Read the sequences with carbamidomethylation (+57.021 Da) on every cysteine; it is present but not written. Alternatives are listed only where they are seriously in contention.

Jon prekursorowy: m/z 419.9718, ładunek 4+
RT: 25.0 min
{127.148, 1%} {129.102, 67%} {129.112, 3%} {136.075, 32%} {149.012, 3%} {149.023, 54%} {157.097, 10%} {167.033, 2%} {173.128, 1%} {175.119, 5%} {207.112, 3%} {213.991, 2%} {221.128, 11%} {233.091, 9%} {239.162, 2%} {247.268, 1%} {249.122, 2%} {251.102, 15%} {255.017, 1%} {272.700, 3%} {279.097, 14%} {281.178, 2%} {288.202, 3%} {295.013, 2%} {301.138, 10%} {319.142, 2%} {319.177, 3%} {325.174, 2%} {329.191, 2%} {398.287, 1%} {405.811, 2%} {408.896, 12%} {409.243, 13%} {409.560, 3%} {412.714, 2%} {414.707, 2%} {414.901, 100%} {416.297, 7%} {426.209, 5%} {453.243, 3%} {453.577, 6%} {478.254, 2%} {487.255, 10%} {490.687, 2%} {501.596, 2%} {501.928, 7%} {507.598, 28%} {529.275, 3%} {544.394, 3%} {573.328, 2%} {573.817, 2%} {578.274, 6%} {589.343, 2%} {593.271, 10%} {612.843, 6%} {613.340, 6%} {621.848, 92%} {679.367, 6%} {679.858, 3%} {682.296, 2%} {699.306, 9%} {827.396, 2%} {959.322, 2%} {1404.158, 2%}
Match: GVYDPGRDGSEKKIR
Probability correct: 0.99
Mods: none; Chemical formula: C71H117N23O24; Monoisotopic mass: 1675.8642 Da; Error: -3.6 ppm; Share of listed intensity explained: 67%; Taxon: Homo sapiens; Neutral mass: 1675.858 Da
Matched peaks:
a2	129.10
imm(R)	129.11
imm(Y)	136.08
b2	157.10
y1	175.12
internal YD-CO	251.10
y4²⁺	272.70
internal YD	279.10
y2	288.20
y3-H2O	398.29
y7²⁺	409.24
y11³⁺	414.90
y3	416.30
internal DPGR	426.21
y12³⁺	453.24
b14³⁺	501.60
y13³⁺	507.60
y4	544.39
y11-H2O²⁺	612.84
y11-NH3²⁺	613.34
y11²⁺	621.85
y12²⁺	679.37

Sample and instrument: Source organism: Homo sapiens. For digestion, trypsin was used. The data were collected using HCD fragmentation.